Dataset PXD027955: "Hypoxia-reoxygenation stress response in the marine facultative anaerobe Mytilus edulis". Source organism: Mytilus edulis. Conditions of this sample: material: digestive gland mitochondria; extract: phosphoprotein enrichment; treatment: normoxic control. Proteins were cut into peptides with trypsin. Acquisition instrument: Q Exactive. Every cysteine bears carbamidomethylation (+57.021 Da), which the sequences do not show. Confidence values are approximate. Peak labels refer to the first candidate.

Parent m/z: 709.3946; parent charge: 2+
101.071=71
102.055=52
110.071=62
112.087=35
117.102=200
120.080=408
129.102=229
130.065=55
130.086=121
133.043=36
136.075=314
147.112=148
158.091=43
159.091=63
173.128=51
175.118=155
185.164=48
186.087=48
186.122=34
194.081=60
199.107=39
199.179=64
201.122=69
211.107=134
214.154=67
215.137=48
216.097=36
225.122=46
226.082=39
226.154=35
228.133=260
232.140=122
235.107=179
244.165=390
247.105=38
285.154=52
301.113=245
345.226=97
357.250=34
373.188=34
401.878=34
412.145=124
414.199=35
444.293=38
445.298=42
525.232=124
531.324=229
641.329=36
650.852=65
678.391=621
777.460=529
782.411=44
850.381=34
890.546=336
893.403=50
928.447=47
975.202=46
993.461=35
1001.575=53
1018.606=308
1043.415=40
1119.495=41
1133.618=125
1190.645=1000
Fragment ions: [(101.071, "imm. Q"), (112.087, "imm. R-NH3"), (120.080, "imm. F"), (158.091, "y1-NH3"), (175.118, "y1"), (186.087, "internal QG"), (211.107, "b2-NH3"), (228.133, "b2"), (232.140, "y2"), (235.107, "internal FS"), (285.154, "b3"), (301.113, "internal QGD"), (345.226, "y3"), (414.199, "internal GDQL"), (444.293, "y4"), (531.324, "y5"), (641.329, "b6"), (650.852, "y12-H2O++"), (678.391, "y6"), (777.460, "y7"), (890.546, "y8"), (1001.575, "y9-NH3"), (1018.606, "y9"), (1133.618, "y10"), (1190.645, "y11")]
Top hit: VQGDQLVFSVIGR
Confidence: 0.99
Mods: none
Theoretical neutral mass: 1416.7725 Da
Intensity explained: 63%
Protein: CABIT domain-containing protein (MEDL_61815, A0A8S3V8K8)
Residues: 294-306
Organism: Mytilus edulis
Neutral mass: 1416.775 Da
Order not fixed by the main ion series: V1-Q2